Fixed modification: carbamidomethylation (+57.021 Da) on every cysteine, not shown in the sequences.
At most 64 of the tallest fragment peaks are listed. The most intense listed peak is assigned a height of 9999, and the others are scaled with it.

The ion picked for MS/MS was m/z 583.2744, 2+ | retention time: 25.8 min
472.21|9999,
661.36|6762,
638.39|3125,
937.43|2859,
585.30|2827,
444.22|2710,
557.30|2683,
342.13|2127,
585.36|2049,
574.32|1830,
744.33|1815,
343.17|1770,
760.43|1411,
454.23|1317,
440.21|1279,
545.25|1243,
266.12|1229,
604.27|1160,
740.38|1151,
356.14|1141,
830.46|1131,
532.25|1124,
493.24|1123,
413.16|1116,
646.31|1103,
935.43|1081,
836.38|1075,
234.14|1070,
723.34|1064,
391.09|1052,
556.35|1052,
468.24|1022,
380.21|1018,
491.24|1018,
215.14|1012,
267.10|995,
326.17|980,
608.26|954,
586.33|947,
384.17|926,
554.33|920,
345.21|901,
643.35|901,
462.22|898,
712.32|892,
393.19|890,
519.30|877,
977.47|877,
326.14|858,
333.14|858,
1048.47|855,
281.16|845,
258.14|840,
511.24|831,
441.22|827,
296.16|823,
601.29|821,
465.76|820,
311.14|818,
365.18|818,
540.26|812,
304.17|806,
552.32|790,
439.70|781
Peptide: VETLDDCVSK
Match confidence: very likely, 90%
Modifications: only the fixed ones | Chemical formula: C47H80N12O20S | Theoretical neutral mass: 1164.5333 Da | Mass error: +0.9 ppm | Matched intensity: 10% | Observed mass: 1164.534 Da | Order not shown by the fragments: V1-E2, L4-D5, C7-V8, S9-K10
Fragment assignments: 234.14 is y2, 493.24 is y4, 540.26 is b5-H2O, 608.26 is y5, 836.38 is y7, 937.43 is y8, 1048.47 is y9-H2O

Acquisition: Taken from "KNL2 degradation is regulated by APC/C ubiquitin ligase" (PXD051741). The sample was obtained from Arabidopsis thaliana. Conditions of this sample: extract: IgG bead affinity purification, in-gel tryptic digest. Protein cleavage by trypsin. The mass spectrometer was maXis.